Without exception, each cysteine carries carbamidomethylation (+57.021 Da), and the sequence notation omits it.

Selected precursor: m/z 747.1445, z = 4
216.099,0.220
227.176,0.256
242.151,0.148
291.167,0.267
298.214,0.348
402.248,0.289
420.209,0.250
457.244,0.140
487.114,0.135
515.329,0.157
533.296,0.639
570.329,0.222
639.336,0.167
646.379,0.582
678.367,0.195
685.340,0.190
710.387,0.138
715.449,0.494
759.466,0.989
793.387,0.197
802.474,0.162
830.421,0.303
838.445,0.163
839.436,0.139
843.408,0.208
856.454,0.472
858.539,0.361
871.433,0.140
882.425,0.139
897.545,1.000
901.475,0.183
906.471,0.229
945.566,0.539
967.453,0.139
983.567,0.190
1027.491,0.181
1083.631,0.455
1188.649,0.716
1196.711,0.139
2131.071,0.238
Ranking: {"NTLQLSAQPGSLCGLSAVDQSVLILESGK": "90%"}
Molecular formula: C127H217N35O45S
Calculated monoisotopic mass: 2984.5489 Da
Precursor mass error: +0.0 ppm
Share of listed intensity explained: 51%
Observed mass: 2984.549 Da
Residues whose order the peaks leave open: N1-T2, L3-Q4, S6-Q8, P9-V18, D19-Q20, S27-K29
Peak identities: 759.466 -> y7, 1188.649 -> y11, 533.296 -> y5, 646.379 -> y6, 945.566 -> y9, 856.454 -> b8, 858.539 -> y8, 291.167 -> y3, 227.176 -> internal LI, 420.209 -> y4, 570.329 -> b5, 216.099 -> b2, 838.445 -> b8-H2O, 242.151 -> internal LQ, 457.244 -> b4, 839.436 -> b8-NH3, 710.387 -> b7-H2O

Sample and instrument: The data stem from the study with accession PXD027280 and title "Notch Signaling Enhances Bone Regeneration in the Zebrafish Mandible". Sample: Danio rerio. Recorded for this sample: material: regenerating mandible tissue. Proteins were subjected to digestion with trypsin. The instrument used was Q Exactive HF. Fragments with a clear isotope pattern were recalculated as singly charged ions.